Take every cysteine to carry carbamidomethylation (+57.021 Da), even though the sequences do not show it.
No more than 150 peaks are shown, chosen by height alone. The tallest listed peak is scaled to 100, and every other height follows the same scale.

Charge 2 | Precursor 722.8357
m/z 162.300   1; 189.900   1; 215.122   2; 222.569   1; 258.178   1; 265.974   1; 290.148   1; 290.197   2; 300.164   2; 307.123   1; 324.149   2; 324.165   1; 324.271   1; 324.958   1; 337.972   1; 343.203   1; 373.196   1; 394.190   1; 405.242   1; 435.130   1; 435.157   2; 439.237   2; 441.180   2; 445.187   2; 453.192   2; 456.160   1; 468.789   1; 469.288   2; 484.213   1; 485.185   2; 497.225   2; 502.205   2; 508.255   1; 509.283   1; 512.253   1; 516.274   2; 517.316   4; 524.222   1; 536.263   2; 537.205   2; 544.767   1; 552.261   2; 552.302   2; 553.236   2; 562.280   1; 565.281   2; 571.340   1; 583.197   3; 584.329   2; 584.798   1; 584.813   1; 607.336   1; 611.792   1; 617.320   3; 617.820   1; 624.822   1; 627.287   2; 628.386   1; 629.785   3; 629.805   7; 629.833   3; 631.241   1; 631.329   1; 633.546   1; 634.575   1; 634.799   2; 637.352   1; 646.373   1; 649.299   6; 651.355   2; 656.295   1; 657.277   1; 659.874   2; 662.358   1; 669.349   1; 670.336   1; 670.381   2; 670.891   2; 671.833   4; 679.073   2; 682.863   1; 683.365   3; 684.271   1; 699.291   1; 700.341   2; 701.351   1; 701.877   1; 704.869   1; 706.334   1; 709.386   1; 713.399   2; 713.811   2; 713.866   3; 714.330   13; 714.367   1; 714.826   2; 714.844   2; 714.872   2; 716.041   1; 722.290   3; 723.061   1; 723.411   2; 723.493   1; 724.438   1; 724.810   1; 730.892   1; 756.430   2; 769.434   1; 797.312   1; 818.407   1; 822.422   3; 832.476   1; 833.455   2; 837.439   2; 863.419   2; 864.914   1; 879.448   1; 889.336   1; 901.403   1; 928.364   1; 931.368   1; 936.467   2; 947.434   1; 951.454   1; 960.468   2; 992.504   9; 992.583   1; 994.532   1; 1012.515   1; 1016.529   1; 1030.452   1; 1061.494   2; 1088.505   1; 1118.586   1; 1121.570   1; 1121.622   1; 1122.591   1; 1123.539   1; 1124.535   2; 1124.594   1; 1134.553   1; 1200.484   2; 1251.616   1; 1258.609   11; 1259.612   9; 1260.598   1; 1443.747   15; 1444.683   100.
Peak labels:
| m/z | ion |
|---|---|
| 1444.68 | prec |
| 714.33 | prec-17^2+ |
| 1258.61 | y10 |
| 1259.61 | y10 iso1 |
| 992.50 | y8 |
| 629.81 | y10^2+ |
| 517.32 | y4 |
| 324.15 | b2 |
| 453.19 | b3 |
| 714.83 | prec-17^2+ iso1 |
| 552.26 | y9-18^2+ |
| 290.15 | y2 |
| 832.48 | y7 |
| 928.36 | b7 |
Possible sequences:
  WHECSVEKVDR	fairly high, 90%
Formula: C61H93N19O20S; Precursor mass error: +0.2 ppm; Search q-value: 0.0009; Observed mass: 1443.657 Da

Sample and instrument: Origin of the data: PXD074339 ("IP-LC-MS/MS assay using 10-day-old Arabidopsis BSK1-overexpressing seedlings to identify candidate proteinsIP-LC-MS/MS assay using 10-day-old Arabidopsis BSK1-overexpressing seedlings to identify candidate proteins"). Sample from Arabidopsis thaliana. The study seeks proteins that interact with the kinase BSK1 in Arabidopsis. Sample details: material: seedlings; time: 10 days; extract: anti-GFP immunoprecipitation. Enzymatic digestion was performed using trypsin. Instrument and fragmentation method: timsTOF Pro, CID.